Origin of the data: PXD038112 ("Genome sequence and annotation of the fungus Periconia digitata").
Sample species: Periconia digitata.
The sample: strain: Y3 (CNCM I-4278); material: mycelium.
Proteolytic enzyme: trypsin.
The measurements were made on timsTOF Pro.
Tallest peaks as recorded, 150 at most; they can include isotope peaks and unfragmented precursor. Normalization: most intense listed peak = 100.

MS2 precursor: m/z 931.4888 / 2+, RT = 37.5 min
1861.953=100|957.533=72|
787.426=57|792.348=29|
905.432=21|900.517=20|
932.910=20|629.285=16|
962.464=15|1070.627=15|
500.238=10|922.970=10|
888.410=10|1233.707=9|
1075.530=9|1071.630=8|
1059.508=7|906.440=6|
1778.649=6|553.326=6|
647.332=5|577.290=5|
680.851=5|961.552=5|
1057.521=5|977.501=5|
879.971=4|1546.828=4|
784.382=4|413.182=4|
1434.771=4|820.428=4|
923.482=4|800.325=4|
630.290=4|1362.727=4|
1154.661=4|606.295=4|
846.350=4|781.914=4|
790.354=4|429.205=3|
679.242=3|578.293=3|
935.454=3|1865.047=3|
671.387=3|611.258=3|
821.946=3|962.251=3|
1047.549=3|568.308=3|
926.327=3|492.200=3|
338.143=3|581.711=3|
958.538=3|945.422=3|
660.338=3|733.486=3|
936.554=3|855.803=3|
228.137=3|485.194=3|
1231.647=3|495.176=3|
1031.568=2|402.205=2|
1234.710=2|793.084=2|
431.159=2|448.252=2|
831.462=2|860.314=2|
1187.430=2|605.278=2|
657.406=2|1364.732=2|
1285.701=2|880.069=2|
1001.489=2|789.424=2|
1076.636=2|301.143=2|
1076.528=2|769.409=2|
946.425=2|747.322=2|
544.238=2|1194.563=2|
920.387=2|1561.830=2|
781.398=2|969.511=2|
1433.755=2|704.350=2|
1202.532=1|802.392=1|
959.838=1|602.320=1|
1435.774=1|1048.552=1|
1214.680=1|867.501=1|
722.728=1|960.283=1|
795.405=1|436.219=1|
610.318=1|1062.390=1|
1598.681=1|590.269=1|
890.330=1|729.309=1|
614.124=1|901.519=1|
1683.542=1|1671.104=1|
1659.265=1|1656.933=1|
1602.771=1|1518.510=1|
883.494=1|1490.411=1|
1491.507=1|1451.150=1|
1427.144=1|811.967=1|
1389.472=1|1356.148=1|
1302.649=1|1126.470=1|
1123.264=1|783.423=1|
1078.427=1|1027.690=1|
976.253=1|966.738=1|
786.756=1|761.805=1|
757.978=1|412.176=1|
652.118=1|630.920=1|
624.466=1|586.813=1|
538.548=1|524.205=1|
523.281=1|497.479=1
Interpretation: SNVQAEYLGLPIEGPFK (prob. 99%)
Theoretical neutral mass: 1860.9622 Da
Precursor error: +0.5 ppm
Matched intensity: 65%
Bond coverage: 10 of 16
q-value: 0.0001
Source protein: Adenosylhomocysteinase (PDIGIT_LOCUS579, A0A9W4XDB4)
Measured neutral mass: 1860.963 Da
Peptide ends: one end was not made by the enzyme
Order not fixed by the main ion series: S1-V3, P11-I12, G14-K17
Fragment assignments: precursor = 1861.953; y9 = 957.533; y7 = 787.426; b7 = 792.348; b8 = 905.432; y8 = 900.517; b6 = 629.285; b9 = 962.464; y10 = 1070.627; b5 = 500.238; precursor-NH3++ = 922.970; b8-NH3 = 888.410; y11 = 1233.707; b10 = 1075.530; y10 iso1 = 1071.630; b8 iso1 = 906.440; y5 = 577.290; b10-H2O = 1057.521; b6 iso1 = 630.290; y12 = 1362.727; b4 = 429.205; y5 iso1 = 578.293; y15-H2O++ = 821.946; y9 iso1 = 958.538; b9-NH3 = 945.422; y11 iso1 = 1234.710; y4 = 448.252; b12 = 1285.701; b3 = 301.143; b10 iso1 = 1076.528; y7-H2O = 769.409; b9-NH3 iso1 = 946.425; y14 = 1561.830; y14++ = 781.398; y13 = 1433.755; y8 iso1 = 901.519; y8-NH3 = 883.494; b4-NH3 = 412.176